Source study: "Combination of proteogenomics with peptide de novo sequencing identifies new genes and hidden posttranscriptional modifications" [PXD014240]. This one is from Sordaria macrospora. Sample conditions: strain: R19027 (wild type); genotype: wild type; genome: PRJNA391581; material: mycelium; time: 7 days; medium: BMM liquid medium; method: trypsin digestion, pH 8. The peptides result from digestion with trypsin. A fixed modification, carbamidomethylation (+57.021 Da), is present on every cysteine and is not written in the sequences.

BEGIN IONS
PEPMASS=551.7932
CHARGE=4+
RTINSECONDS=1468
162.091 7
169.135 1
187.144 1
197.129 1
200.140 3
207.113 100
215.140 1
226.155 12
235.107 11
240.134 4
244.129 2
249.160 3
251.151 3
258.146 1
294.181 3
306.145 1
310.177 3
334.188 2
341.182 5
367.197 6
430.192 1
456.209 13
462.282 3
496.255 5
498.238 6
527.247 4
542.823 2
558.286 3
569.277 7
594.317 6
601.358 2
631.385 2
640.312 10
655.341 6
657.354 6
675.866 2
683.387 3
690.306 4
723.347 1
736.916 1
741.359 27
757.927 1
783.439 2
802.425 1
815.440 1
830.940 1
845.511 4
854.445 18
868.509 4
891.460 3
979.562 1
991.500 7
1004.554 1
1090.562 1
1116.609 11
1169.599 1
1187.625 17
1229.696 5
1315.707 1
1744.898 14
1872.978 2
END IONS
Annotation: 310.177 = y2; 367.197 = y3; 498.238 = y4; 569.277 = y5; 640.312 = y6; 741.359 = y7; 854.445 = y8; 991.500 = y9; 496.255 = y9^2; 1090.562 = y10; 1187.625 = y11; 594.317 = y11^2; 1315.707 = y12; 757.927 = y14^2; 815.440 = y15^2; 1744.898 = y16; 1872.978 = y17; 657.354 = y18^3; 235.107 = b2; 690.306 = b6; 675.866 = b12^2; 723.347 = y7-18; 1169.599 = y11-18; 207.113 = a2; 169.135 = PV-28 internal; 187.144 = LT-28 internal; 197.129 = PV internal; 200.140 = AK internal; 215.140 = LT internal; 226.155 = PK internal; 244.129 = KD internal; 251.151 = HL internal; 334.188 = PVH internal; 341.182 = PKD internal; 430.192 = KDDA internal; 456.209 = PKDD internal; 462.282 = KPVH internal; 527.247 = PKDDA internal; 655.341 = PKDDAK internal
Peptide call: SFPKDDAKKPVHLTAAMGYK (very strong)
Elemental formula: C100H158N26O28S
Theoretical neutral mass: 2203.1460 Da
Precursor error: -1.0 ppm
Share of listed intensity explained: 83%
Bond coverage: 16 of 19
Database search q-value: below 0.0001
Neutral mass: 2203.144 Da